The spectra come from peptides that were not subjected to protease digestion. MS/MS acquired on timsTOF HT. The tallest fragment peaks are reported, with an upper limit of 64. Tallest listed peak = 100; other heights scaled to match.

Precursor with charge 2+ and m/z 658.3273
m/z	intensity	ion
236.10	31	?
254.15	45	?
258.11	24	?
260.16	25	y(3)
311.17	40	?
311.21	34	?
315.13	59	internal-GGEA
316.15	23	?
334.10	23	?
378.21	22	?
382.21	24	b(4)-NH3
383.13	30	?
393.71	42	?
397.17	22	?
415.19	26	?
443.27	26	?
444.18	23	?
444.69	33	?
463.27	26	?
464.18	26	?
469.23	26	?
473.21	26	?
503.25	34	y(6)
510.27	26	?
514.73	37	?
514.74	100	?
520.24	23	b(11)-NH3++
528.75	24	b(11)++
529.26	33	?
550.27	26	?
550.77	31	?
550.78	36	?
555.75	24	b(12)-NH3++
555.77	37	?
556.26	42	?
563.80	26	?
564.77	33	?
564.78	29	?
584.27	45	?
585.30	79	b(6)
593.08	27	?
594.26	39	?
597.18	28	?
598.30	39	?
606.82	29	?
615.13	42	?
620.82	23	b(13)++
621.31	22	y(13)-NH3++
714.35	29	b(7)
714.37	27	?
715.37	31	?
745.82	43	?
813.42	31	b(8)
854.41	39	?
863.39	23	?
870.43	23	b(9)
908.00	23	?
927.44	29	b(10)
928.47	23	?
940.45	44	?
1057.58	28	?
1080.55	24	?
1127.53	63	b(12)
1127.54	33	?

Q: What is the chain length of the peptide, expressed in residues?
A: 14 residues in total.

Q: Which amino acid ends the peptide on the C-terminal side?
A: G = glycine.

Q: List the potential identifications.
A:
#1 GKVNADEVGGEALG	very high

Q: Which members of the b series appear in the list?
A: b6, b7, b8, b9, b10, b11, b12 and b13.

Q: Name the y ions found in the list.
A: y3 and y6.

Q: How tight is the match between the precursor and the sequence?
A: By calculation the m/z is 658.3281, which means an error of -1.1 ppm.